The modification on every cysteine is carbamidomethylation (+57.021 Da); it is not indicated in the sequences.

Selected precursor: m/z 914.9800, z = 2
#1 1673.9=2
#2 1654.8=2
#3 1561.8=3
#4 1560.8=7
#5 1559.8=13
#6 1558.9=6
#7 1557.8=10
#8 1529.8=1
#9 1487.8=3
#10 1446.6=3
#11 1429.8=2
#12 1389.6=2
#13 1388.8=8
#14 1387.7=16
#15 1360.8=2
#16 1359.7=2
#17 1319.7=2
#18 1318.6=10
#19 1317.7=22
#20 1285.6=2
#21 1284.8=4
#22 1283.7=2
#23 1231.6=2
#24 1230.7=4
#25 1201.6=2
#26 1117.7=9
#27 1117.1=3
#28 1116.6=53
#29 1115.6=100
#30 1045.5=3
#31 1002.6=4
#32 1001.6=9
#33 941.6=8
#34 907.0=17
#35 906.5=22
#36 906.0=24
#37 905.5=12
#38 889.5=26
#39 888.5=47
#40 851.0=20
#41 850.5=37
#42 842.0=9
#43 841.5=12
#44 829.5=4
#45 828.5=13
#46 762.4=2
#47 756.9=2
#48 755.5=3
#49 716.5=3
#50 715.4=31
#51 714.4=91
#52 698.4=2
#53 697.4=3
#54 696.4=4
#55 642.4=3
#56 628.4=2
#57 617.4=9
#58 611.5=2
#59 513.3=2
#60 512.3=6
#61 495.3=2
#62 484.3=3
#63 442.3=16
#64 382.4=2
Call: LRLESDNIPYGEVAPR
Confidence in the match: 99%
Next best: none in contention
Mods: none | Formula: C80H129N23O26 | Monoisotopic mass: 1827.9479 Da | Intensity explained: 73% | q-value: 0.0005 | Source protein: Transcription termination factor Rho (rho, A0A1E7YK92) | Location: 145-160 | Taxon: Acidithiobacillus caldus | Neutral mass: 1827.945 Da
Peak assignments:
1115.6 y10
714.4 b6
1116.6 y10 isotope
888.5 y8
715.4 b6 isotope
889.5 y8 isotope
906.0 precursor-H2O++
1317.7 y12
1387.7 b12
442.3 y4
828.5 b7
1559.8 y14
1557.8 b14
1318.6 y12 isotope
1001.6 y9
941.6 b8
1388.8 b12 isotope
1560.8 y14 isotope
512.3 b4
1558.9 b14 isotope
829.5 b7 isotope
1002.6 y9 isotope
696.4 b6-H2O
484.3 a4
1446.6 y13
1429.8 y13-NH3
1654.8 b15
628.4 y6
513.3 b4 isotope
1201.6 b10
495.3 b4-NH3

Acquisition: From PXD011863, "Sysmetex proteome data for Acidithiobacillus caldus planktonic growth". Sample species: Acidithiobacillus caldus. Recorded for this sample: material: planktonic cells. The proteins were cleaved with trypsin. Data acquired on LTQ Orbitrap Elite. Low-resolution MS/MS; allow 0.5 m/z on fragment masses.